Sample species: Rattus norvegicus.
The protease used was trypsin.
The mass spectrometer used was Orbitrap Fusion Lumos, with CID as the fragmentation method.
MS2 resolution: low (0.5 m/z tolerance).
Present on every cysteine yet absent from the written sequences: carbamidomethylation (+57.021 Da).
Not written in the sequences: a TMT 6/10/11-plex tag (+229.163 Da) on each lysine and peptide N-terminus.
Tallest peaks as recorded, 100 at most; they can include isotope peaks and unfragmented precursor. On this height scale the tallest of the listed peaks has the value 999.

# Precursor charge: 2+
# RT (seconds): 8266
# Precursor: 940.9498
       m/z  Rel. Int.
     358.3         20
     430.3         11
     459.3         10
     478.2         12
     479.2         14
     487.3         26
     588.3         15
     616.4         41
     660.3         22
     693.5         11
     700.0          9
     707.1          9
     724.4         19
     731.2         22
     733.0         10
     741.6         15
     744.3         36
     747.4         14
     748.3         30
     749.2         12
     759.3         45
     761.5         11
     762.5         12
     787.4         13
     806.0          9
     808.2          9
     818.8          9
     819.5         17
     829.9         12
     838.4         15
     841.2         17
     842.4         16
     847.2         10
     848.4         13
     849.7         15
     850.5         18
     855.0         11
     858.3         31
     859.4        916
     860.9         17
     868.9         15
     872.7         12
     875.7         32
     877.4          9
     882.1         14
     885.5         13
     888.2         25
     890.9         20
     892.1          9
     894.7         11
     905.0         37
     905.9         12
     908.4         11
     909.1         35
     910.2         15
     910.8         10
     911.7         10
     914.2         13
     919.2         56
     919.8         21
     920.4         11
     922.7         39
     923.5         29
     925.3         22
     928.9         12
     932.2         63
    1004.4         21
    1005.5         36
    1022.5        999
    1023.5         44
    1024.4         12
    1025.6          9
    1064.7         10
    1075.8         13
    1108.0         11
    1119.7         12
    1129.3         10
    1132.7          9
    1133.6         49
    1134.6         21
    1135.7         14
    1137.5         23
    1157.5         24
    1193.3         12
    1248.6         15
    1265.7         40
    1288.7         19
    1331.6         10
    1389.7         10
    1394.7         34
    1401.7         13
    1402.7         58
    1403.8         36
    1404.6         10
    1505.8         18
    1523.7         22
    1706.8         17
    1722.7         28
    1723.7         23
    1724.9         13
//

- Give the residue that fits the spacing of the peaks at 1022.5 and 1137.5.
  A residue mass of 115.0, that of aspartate (D), matches the observed gap of 115.0.

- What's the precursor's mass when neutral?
  1879.885 Da, found by subtracting 1.00728 from the m/z and multiplying the difference by 2.

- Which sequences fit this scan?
  QEEQDPSNMTGFLR
Match confidence: firm, 99%

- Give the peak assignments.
  y9+	1022.5
y10+	1137.5
y11+	1265.7
y12+	1394.7
y13+	1523.7
b2+	487.3
b3+	616.4
b4+	744.3
b5+	859.4
b8+	1157.5
y9-NH3+	1005.5
y9+ 13C	1023.5